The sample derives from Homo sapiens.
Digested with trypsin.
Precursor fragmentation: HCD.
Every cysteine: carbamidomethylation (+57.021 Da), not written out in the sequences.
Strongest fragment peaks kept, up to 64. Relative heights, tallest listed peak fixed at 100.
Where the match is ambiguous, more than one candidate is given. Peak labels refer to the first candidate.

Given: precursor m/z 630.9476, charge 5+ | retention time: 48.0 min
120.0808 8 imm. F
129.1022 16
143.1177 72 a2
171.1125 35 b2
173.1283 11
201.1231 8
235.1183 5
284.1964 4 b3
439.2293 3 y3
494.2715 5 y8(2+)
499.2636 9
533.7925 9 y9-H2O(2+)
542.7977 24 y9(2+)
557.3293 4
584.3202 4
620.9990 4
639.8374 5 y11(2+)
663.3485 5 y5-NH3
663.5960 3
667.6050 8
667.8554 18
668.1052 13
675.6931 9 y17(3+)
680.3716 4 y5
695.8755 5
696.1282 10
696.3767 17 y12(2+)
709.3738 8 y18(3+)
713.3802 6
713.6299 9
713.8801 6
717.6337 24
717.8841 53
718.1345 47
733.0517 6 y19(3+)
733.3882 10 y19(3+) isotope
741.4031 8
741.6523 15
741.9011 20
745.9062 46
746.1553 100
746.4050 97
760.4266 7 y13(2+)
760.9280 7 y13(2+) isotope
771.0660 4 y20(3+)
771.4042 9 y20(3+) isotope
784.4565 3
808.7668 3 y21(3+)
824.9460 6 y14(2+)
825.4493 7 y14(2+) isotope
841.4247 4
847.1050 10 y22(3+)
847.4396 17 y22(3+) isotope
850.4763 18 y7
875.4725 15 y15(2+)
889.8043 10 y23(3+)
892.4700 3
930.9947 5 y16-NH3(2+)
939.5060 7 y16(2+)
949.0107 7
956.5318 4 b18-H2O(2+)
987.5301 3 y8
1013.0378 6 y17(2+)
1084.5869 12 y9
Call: AVISIKDLNATFQTEKIGHPHGLQITYR - 99%
PTMs: none
Mass error: +1.0 ppm
Intensity explained: 40%
Species: Homo sapiens
Neutral mass: 3149.702 Da
Stretches of unproven order: A1-V2, S4-I5, G18-H19, G22-L23, Q24-I25, T26-R28